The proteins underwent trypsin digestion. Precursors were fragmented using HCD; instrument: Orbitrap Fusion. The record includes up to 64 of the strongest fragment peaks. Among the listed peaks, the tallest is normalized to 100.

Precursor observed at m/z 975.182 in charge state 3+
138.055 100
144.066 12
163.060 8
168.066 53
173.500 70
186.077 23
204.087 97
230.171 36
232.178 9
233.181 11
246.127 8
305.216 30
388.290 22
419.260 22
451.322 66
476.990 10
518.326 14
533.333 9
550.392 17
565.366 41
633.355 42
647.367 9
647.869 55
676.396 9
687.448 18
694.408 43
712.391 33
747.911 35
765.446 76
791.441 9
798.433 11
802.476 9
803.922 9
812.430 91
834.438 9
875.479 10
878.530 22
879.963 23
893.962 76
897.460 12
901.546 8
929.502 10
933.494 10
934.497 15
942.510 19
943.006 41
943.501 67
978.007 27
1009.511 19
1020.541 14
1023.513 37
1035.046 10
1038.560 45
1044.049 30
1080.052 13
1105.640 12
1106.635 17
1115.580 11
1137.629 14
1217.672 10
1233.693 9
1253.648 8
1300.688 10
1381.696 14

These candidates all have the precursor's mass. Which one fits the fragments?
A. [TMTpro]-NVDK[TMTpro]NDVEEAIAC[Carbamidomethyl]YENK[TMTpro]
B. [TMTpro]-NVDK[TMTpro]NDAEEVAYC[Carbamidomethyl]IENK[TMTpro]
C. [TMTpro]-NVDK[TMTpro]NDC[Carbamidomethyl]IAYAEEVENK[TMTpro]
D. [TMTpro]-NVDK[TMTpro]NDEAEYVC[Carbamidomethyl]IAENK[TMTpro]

Choose D, [TMTpro]-NVDK[TMTpro]NDEAEYVC[Carbamidomethyl]IAENK[TMTpro]. Compare the matched b and y ions: 9 for A, 12 for B, 9 for C and 21 for D.

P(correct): 99%
Fragment ions: 305.22 -> tag ion, 419.26 -> b(1), 451.32 -> y(1), 518.33 -> b(2), 533.33 -> b(4)(2+), 565.37 -> y(2), 633.36 -> b(3), 647.87 -> b(6)(2+), 676.40 -> y(3)-H2O, 694.41 -> y(3), 712.39 -> b(7)(2+), 747.91 -> b(8)(2+), 765.45 -> y(4), 803.92 -> b(9)-NH3(2+), 812.43 -> b(9)(2+), 878.53 -> y(5), 893.96 -> b(10)(2+), 934.50 -> b(11)-H2O(2+), 943.50 -> b(11)(2+), 1023.51 -> b(12)(2+), 1038.56 -> y(6), 1080.05 -> b(13)(2+), 1115.58 -> b(14)(2+), 1137.63 -> y(7), 1300.69 -> y(8)